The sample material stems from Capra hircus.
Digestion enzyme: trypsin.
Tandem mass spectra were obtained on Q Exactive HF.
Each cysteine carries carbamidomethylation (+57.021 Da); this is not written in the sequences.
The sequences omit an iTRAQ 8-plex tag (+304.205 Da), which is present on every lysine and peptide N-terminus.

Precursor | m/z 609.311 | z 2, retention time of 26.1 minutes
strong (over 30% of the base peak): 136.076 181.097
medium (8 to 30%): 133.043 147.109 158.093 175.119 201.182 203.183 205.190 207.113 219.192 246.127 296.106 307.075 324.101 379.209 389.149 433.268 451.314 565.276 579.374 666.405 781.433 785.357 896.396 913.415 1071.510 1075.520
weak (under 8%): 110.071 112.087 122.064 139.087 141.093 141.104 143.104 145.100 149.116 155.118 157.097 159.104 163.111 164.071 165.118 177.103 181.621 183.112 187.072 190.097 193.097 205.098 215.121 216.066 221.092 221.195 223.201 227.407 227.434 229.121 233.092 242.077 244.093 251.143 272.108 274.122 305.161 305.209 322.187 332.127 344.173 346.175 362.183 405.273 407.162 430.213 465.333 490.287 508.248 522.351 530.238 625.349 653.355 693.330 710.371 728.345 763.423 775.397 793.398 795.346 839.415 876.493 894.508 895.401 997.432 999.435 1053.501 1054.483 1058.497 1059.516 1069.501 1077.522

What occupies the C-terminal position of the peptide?
Arginine (R).

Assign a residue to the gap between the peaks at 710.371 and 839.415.
Subtraction gives 129.044, which matches the residue mass of glutamate (E) (129.043).

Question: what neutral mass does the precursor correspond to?
The neutral mass is 1216.607 Da, from (m/z − 1.00728) × 2.

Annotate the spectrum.
112.087,immonium R-17
136.076,immonium Y
158.093,y1-17
175.119,y1
244.093,int(GEG)
305.161,y2-17
322.187,y2
362.183,y3-17
379.209,y3
405.273,a1
433.268,b1
490.287,b2
508.248,y4
565.276,y5
625.349,a3
653.355,b3
710.371,b4
728.345,y6
785.357,y7
839.415,b5

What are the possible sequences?
QGYGEGFR, firm